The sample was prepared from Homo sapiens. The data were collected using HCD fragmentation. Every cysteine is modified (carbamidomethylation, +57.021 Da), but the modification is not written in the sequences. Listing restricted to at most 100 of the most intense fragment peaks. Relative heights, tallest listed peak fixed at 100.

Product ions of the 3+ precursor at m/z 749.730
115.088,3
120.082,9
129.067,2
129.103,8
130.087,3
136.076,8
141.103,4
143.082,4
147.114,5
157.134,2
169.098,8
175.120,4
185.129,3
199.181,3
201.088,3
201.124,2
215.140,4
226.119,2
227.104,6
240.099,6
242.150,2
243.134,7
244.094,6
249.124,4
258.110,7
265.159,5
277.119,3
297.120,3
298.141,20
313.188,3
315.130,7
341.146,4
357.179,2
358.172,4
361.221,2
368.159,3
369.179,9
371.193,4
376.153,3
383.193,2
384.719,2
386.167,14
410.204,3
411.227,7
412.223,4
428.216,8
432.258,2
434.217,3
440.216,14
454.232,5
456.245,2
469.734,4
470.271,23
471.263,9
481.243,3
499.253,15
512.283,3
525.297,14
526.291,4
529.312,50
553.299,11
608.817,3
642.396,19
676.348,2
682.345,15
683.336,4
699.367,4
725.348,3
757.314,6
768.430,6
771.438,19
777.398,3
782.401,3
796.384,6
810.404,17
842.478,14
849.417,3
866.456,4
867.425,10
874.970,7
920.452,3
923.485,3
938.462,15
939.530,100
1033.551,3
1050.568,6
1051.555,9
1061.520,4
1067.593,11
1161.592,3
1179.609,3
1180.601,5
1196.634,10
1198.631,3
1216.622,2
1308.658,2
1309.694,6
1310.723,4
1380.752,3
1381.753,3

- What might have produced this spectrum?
  AADGALPEAAALEQPAELPASVR
ID confidence: very high

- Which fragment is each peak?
  175.120 y1, 361.221 y3, 432.258 y4, 529.312 y5, 265.159 y5(2+), 642.396 y6, 771.438 y7, 842.478 y8, 939.530 y9, 470.271 y9(2+), 1067.593 y10, 1196.634 y11, 1380.752 y13, 874.970 y17(2+), 143.082 b2, 258.110 b3, 315.130 b4, 386.167 b5, 499.253 b6, 725.348 b8, 796.384 b9, 867.425 b10, 938.462 b11, 1051.555 b12, 1180.601 b13, 1308.658 b14, 512.283 y5-NH3, 313.188 y6-NH3(2+), 1050.568 y10-NH3, 525.297 y10-H2O(2+), 1179.609 y11-NH3, 866.456 y17-NH3(2+), 240.099 b3-H2O, 297.120 b4-H2O, 368.159 b5-H2O, 481.243 b6-H2O, 849.417 b10-H2O, 920.452 b11-H2O, 115.088 a2, 358.172 a5, 129.067 internal-GA, 141.103 internal-PA-CO, 157.134 internal-AL-CO, 169.098 internal-PA, 185.129 internal-AL, 201.088 internal-EA, 215.140 internal-LE-CO, 226.119 internal-QP, 227.104 internal-PE, 242.150 internal-GAL, 243.134 internal-LE, 244.094 internal-ADG, 298.141 internal-PEA, 357.179 internal-DGAL, 369.179 internal-PEAA, 371.193 internal-LEQ, 411.227 internal-ALPE, 440.216 internal-PEAAA, 553.299 internal-PEAAAL, 1381.753 y13 iso1

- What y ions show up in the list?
  y1, y3, y4, y5, y6, y7, y8, y9, y10, y11, y13 and y17.

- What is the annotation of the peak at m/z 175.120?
  The annotation at m/z 175.120 is y1, which stands for the last residue (R), charge 1+.